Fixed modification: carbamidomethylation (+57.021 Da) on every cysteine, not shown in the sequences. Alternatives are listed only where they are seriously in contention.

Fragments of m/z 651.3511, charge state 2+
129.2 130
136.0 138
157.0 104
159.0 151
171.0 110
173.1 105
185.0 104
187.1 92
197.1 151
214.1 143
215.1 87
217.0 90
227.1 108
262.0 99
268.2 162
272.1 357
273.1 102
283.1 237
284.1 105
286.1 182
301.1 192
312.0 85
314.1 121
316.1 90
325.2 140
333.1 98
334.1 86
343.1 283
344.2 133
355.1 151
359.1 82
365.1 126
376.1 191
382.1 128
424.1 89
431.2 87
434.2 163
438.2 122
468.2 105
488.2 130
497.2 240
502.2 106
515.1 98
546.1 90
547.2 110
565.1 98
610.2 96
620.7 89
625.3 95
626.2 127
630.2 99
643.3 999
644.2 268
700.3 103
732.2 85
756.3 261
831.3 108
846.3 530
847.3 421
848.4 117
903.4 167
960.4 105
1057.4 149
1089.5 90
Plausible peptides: {"SALAIPTDVTDAK": "99%"}
Chemical formula: C56H96N14O21
Mass error: +0.2 ppm
Bond coverage: 6 of 12
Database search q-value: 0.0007
Measured neutral mass: 1300.688 Da
Residues whose order the peaks leave open: S1-A2, P6-V9, D11-K13
Fragment assignments: b2 at 159.0, b3 at 272.1, b4-H2O at 325.2, y3 at 333.1, b4 at 343.1, y4 at 434.2, b5-H2O at 438.2, parent-NH3²⁺ at 643.3, y8 at 846.3

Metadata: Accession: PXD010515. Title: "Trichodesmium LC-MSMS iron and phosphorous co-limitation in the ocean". This sample is of Trichodesmium erythraeum IMS101 origin. Sample details: strain: IMS101. The sample was digested using trypsin. The data come from Orbitrap Fusion. Low-resolution MS/MS; allow 0.5 m/z on fragment masses.